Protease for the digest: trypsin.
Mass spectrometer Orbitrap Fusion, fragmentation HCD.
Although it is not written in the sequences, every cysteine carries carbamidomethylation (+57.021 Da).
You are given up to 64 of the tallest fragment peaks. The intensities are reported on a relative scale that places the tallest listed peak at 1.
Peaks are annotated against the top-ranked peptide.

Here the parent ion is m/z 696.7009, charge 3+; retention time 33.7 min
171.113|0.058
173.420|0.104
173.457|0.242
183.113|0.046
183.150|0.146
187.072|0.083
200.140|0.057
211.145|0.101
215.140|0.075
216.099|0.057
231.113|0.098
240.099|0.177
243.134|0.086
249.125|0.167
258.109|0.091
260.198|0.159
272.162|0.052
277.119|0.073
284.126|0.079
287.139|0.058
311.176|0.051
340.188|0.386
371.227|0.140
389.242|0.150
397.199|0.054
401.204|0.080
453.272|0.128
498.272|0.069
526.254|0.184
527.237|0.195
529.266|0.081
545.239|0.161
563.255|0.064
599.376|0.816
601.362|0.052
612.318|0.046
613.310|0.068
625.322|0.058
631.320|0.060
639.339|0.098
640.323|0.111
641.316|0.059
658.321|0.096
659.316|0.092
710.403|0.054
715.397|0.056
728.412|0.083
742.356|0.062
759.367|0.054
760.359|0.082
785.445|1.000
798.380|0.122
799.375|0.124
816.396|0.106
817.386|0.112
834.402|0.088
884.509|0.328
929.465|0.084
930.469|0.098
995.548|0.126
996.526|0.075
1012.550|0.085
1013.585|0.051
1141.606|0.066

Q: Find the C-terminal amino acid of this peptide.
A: K, lysine.

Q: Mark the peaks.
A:
y2+ 260.20
y3+ 389.24
y5+ 599.38
y6+ 728.41
y7+ 785.45
y8+ 884.51
y9+ 1012.55
y10+ 1141.61
b2+ 277.12
b5+ 563.26
b8+ 834.40
y3-H2O+ 371.23
y6-H2O+ 710.40
y9-NH3+ 995.55
y9-NH3++ 498.27
b5-H2O+ 545.24
b6-H2O+ 658.32
b6-NH3+ 659.32
b7-H2O+ 759.37
b7-NH3+ 760.36
b8-H2O+ 816.40
b8-NH3+ 817.39
b9-H2O+ 929.47
b9-NH3+ 930.47
a2+ 249.13
internal GL 171.11
internal PI-CO 183.15
internal GE 187.07
internal PI 211.15
internal TL 215.14
internal NT 216.10
internal EQ-H2O 240.10
internal LE 243.13
internal EQ 258.11
internal LTG 272.16
internal GEP 284.13
internal EPI 340.19
internal TGLE 401.20
internal PIEI 453.27

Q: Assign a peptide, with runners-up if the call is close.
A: EFANTLTGLEQVGEPIEIK (confidence 0.99)

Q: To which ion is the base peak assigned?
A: At m/z 785.445: y7+, corresponding to the last 7 residues (GEPIEIK), charge 1+.

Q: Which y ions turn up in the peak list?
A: y2, y3, y5, y6, y7, y8, y9 and y10.

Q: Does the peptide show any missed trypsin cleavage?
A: It has none.

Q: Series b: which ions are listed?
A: b2, b5 and b8.